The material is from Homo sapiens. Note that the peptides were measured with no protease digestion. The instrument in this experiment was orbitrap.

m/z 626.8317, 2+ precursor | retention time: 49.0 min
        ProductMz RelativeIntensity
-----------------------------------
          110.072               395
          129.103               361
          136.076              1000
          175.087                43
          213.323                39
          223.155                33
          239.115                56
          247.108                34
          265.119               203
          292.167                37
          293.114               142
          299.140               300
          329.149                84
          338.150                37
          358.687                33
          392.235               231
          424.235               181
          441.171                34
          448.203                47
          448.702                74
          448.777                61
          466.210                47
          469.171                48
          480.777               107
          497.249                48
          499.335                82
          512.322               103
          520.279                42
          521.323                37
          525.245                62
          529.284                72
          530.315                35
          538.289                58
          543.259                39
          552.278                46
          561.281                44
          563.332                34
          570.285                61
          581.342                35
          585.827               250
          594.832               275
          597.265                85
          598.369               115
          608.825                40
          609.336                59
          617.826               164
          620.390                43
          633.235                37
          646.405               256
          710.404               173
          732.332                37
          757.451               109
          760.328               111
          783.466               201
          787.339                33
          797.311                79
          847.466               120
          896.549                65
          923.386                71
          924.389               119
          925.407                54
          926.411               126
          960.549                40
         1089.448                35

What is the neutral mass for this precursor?
Evaluating 2 × (m/z − 1.00728) gives 1251.649 Da.

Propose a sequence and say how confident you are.
EYLHFM[Oxidation]RKI
Match probability: 0.99

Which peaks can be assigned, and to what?
- 136.076: imm(Y)
- 110.072: imm(H)
- 594.832: prec-CH4SO++
- 646.405: y5-CH4SO
- 392.235: y6-CH4SO++
- 265.119: a2
- 783.466: y6-CH4SO
- 424.235: y6++
- 710.404: y5
- 617.826: prec-H2O++
- 293.114: b2
- 847.466: y6
- 480.777: y7++
- 499.335: y4-CH4SO
- 896.549: y7-CH4SO
- 525.245: b4-H2O
- 448.777: y7-CH4SO++
- 552.278: b8-H2O++
- 561.281: b8++
- 960.549: y7
- 543.259: b4
- 563.332: y4
Likely co-fragmented peptide: YYKDDTHYF [z=2] - y2 329.149, y3 466.210, y6 797.311, b7 923.386, y7 925.407